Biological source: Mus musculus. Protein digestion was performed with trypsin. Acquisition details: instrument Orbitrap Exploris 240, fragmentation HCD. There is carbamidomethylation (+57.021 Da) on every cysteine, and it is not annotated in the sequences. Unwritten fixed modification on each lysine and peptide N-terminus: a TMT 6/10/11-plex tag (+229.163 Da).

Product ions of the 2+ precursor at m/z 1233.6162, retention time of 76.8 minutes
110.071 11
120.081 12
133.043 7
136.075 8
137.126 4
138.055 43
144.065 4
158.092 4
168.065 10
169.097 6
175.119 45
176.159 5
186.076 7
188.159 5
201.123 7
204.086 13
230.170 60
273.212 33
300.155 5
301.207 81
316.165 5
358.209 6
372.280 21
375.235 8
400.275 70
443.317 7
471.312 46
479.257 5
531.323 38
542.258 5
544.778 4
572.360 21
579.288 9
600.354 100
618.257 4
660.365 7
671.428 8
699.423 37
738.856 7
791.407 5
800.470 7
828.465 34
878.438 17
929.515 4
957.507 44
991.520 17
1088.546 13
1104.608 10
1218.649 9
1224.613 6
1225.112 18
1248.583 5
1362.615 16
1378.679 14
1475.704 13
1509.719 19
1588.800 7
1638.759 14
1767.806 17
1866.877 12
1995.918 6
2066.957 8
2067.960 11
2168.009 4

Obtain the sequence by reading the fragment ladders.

The neutral mass is 2465.218 Da for the 2+ precursor at m/z 1233.6162.

Start at 19.018 (water plus a proton) and follow the y series from the C-terminus:
y1 175.119: +156.101 = R
y3 375.235: +200.116 = a gap that fits L/I + S, or T + V (order open)
y 531.323: +156.088 = a gap that fits R, or G + V (order open)
y 660.365: +129.042 = E
y 791.407: +131.042 = M
y 878.438: +87.031 = S
y 991.520: +113.082 = L/I
y 1104.608: +113.088 = L/I
y 1218.649: +114.041 = N
y 1378.679: +160.030 = C(+57.02)
y 1509.719: +131.040 = M
y 1638.759: +129.040 = E
y 1767.806: +129.047 = E
y 1866.877: +99.071 = V
y 1995.918: +129.041 = E
y 2066.957: +71.039 = A
Last y -> MH+ (whole peptide): 399.27 = a gap that fits A + V, or G + L/I, after taking off the terminal +229.16 (order open)

b ions, from the N-terminus, starting at a proton (1.007):
b1 301.207: +300.200 = A with the terminal +229.16
b2 400.275: +99.068 = V
b3 471.312: +71.037 = A
b4 600.354: +129.042 = E
b5 699.423: +99.069 = V
b6 828.465: +129.042 = E
b7 957.507: +129.042 = E
b8 1088.546: +131.039 = M
b9 1248.583: +160.037 = C(+57.02)
b10 1362.615: +114.032 = N
b11 1475.704: +113.089 = L/I
b12 1588.800: +113.096 = L/I

These steps get as far as AVAEVEEMCNLLSME(156.088 Da)(200.116 Da)R, leaving the gaps open. I and L are not distinguished.

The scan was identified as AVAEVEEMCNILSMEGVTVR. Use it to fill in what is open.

The gap of 156.088 is GV, calculated 156.090.
The gap of 200.116 is TV, calculated 200.116.
The peptide's calculated mass is 2465.217 Da.

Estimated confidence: 99%
Ions assigned: 600.354 b4, 301.207 b1, 400.275 b2, 230.170 intact tag, 471.312 b3, 175.119 y1, 957.507 b7, 531.323 y5, 699.423 b5, 828.465 b6, 273.212 a1, 572.360 a4, 372.280 a2, 1509.719 y13, 878.438 y8, 991.520 y9, 1767.806 y15, 1362.615 b10, 1378.679 y12, 1638.759 y14, 1088.546 b8, 1475.704 b11, 1866.877 y16, 2067.960 y18 isotope, 1104.608 y10, 1218.649 y11, 375.235 y3, 671.428 a5, 2066.957 y18, 201.123 int LS, 660.365 y6, 800.470 a6, 133.043 immonium C(cam), 443.317 a3, 1588.800 b12, 358.209 y3-NH3, 1995.918 y17, 1224.613 prec-H2O++, 300.155 int VAE, 791.407 y7, 1248.583 b9, 929.515 a7, 158.092 y1-NH3